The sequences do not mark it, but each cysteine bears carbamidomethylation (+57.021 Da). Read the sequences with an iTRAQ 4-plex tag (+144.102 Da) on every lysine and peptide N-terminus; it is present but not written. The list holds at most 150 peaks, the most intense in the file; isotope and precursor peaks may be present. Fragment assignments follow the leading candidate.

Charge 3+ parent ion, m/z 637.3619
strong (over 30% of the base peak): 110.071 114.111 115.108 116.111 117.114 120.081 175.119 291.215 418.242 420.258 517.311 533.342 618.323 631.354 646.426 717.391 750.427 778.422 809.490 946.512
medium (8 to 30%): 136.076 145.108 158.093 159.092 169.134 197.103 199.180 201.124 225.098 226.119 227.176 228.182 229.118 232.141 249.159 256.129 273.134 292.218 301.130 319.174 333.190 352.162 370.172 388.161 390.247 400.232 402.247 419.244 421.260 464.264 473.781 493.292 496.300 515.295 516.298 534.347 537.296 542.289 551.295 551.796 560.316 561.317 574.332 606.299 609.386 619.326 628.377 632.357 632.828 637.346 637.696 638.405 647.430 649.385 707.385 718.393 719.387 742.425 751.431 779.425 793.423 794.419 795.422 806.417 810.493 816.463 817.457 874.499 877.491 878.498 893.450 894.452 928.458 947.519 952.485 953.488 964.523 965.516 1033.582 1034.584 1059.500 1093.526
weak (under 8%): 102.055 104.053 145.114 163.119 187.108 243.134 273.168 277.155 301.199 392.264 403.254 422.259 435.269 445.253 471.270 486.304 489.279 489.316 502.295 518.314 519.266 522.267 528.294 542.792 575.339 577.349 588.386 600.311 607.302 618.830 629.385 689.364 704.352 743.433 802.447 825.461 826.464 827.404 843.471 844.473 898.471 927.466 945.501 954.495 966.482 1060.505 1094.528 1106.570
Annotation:
mz,ion
110.071,imm. H
291.215,y1
646.426,y4
117.114,tag reporter
809.490,y5
116.111,tag reporter
533.342,y3
115.108,tag reporter
114.111,tag reporter
631.354,b6
778.422,b7
420.258,y2
120.081,imm. F
418.242,b3
517.311,b4
750.427,a7
946.512,b9-H2O
402.247,y2-H2O
136.076,imm. Y
145.108,tag ion
964.523,b9
877.491,b8
810.493,y5 M+1
779.425,b7 M+1
647.430,y4 M+1
390.247,a3
225.098,SH internal
560.316,y14+++
1033.582,y7
199.180,LL-CO internal
632.357,b6 M+1
574.332,b5
551.295,b10++
319.174,b2
542.289,b10-H2O++
388.161,SHY internal
473.781,y6++
197.103,SH-CO internal
534.347,y3 M+1
947.519,b9-H2O M+1
232.141,b1
301.130,HY internal
292.218,y1 M+1
551.796,b10++ M+1
751.431,a7 M+1
878.498,b8 M+1
1034.584,y7 M+1
273.134,HY-CO internal
632.828,b11++
400.232,b3-H2O
419.244,b3 M+1
227.176,LL internal
421.260,y2 M+1
249.159,YL-CO internal
102.055,imm. E
489.316,a4
403.254,y2-H2O M+1
542.792,b10-H2O++ M+1
187.108,SV internal
243.134,LE internal
277.155,YL internal
575.339,b5 M+1
689.364,b12++
518.314,b4 M+1
Top candidate: SSVVGGFVSHYLLEK
Confidence: 0.99
Next best: none found
Mods: only the fixed ones
Chemical formula: C83[13C]6H140N20[15N]2O24
Calculated monoisotopic mass: 1909.0553 Da
Error: +4.5 ppm
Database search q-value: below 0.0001
Measured neutral mass: 1909.064 Da
Residues whose order the peaks leave open: none

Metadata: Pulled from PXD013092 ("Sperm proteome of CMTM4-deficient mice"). Organism(s): Mus musculus. Conditions of this sample: material: sperm; itraq mix: Cmtm4 knockout and wild type. The peptides come from proteins digested with trypsin. The instrument used was Q Exactive.